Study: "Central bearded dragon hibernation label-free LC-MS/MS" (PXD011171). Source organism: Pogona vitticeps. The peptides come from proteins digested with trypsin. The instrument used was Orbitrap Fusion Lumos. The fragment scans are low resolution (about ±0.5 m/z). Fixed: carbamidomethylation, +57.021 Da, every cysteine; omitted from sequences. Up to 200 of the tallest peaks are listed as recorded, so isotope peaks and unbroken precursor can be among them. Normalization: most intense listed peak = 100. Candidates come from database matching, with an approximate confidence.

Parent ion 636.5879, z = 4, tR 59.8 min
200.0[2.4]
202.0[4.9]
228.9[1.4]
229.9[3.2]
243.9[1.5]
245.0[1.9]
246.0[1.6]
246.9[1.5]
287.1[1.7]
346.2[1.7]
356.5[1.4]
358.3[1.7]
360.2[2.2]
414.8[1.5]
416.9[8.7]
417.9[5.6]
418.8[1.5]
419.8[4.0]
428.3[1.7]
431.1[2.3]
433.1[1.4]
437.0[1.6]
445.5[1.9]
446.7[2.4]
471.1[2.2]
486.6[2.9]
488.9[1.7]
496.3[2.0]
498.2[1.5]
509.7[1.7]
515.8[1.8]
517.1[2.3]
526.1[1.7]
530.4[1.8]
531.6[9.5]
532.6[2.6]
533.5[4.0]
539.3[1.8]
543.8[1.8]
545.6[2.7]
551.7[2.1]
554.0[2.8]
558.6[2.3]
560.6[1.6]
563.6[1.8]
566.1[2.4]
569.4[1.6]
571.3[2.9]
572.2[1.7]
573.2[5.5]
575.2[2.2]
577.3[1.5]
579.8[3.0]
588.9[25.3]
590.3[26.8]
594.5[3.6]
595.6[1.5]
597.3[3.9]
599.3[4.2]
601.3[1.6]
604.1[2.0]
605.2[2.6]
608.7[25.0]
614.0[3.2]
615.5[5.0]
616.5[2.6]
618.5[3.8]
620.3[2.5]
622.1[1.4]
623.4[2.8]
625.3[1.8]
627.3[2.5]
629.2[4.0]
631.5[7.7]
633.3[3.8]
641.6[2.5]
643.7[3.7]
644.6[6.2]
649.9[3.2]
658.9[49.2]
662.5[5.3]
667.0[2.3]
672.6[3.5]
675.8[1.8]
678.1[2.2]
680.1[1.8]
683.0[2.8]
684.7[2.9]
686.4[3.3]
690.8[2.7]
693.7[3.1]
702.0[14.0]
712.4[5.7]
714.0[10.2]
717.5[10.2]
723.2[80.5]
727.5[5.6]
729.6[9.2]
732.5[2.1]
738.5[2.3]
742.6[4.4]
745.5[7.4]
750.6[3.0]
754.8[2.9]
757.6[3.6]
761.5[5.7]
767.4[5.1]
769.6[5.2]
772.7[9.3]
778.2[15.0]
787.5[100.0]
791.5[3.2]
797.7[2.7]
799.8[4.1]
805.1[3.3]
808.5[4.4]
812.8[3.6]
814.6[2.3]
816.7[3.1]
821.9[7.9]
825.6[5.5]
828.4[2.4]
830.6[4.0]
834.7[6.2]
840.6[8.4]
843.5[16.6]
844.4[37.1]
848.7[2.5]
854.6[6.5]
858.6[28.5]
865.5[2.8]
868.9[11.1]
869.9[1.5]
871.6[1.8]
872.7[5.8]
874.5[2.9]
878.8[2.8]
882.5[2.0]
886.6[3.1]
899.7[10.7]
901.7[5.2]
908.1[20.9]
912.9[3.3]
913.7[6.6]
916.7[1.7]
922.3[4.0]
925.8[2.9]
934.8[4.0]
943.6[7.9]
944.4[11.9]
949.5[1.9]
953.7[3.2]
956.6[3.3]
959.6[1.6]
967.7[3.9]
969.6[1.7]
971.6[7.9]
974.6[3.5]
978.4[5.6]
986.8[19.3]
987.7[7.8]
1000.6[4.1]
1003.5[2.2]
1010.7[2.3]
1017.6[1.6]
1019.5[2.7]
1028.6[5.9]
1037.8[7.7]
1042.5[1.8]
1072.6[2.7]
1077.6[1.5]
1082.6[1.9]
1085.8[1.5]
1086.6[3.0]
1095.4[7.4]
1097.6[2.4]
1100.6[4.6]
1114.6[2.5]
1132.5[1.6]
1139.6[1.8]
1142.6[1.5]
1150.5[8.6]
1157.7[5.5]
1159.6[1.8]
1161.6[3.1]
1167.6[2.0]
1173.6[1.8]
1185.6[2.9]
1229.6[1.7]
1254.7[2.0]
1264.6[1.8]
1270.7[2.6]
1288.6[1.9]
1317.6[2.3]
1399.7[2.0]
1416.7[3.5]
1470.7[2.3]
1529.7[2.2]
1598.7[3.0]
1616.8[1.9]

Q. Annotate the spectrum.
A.
531.6	y5
901.7	y9
843.5	y16^2
908.1	y17^2 +E
729.6	b8
858.6	b9 +E
971.6	b10 +L
772.7	b15^2
778.2	y15-18^2
840.6	b9-18
532.6	y5 isotope

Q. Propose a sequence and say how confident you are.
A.
  ILGADTSAELEETGRVLSIGDGIAR [secure]

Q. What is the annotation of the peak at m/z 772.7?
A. That peak, m/z 772.7, is b15^2: the first 15 residues (ILGADTSAELEETGR), charge 2+.

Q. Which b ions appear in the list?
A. b8, b9, b10 and b15.